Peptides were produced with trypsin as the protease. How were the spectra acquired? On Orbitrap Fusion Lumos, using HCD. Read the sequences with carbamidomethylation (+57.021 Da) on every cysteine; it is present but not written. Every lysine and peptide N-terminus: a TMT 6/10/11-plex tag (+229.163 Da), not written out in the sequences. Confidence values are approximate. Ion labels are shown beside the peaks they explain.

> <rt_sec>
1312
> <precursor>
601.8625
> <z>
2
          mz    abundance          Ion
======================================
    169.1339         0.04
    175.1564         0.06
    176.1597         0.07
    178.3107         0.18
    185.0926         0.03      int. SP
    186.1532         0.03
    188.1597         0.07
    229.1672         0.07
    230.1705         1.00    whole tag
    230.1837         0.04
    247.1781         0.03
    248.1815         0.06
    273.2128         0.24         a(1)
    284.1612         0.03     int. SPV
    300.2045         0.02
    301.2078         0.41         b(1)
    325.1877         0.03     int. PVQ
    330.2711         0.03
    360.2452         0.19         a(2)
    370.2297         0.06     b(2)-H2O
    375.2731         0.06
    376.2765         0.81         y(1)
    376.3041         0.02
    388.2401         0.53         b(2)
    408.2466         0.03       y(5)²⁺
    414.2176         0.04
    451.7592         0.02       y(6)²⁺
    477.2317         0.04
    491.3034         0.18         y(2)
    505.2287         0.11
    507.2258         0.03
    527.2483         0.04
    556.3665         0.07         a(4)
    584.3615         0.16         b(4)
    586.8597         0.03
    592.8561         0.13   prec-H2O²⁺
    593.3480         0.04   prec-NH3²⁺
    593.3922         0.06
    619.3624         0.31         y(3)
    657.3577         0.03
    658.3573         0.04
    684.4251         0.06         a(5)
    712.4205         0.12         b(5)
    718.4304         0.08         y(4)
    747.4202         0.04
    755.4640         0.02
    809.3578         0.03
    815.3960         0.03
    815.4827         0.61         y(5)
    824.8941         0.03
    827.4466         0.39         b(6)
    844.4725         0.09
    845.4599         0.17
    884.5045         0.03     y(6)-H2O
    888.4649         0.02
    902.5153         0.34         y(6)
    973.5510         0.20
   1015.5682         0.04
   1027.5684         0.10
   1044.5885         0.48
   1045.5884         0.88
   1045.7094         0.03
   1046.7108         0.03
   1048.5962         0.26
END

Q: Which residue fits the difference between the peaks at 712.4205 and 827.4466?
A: That is a gap of 115.0261, so it matches aspartate (D) (residue mass 115.0269).

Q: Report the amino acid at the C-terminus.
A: Lysine, i.e. K.

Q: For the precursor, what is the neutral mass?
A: Using (m/z − 1.00728) × 2, the mass is 1201.710 Da.

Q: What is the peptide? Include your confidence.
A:
#1 ASPVQDK, confident, 99%